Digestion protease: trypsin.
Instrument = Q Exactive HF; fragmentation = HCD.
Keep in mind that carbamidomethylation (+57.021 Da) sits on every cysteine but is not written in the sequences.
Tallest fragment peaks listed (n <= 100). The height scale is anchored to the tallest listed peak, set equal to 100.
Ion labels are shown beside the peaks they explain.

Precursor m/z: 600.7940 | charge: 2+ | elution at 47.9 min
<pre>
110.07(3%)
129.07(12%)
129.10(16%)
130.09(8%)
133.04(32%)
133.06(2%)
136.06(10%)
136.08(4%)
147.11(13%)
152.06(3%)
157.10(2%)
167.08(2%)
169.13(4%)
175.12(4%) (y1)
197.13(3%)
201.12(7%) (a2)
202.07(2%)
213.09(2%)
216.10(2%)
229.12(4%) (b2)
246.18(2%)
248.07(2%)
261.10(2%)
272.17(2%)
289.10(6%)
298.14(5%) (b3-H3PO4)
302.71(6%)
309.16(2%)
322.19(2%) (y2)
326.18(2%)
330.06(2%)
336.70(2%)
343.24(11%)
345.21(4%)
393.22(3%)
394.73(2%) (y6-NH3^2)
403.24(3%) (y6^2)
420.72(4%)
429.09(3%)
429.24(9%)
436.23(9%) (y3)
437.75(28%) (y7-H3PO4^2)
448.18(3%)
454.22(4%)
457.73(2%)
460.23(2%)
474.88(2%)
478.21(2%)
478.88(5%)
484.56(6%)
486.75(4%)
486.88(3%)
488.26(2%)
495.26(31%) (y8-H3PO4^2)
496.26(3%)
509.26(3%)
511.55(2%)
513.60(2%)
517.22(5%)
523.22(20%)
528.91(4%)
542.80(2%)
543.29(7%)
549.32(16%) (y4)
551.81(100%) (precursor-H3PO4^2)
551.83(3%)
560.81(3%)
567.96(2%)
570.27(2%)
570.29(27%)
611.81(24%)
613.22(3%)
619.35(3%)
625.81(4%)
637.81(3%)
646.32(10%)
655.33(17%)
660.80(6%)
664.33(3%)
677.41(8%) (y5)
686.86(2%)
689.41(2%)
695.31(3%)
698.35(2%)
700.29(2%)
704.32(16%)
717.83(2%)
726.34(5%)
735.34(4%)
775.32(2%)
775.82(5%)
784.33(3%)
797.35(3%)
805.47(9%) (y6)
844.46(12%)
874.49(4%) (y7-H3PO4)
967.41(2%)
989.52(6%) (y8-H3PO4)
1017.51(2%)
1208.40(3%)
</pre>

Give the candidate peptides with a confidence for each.
IDS[Phospho]QKLNFR - confident

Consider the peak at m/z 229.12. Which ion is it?
m/z 229.12 represents b2, namely the first 2 residues (ID), charge 1+.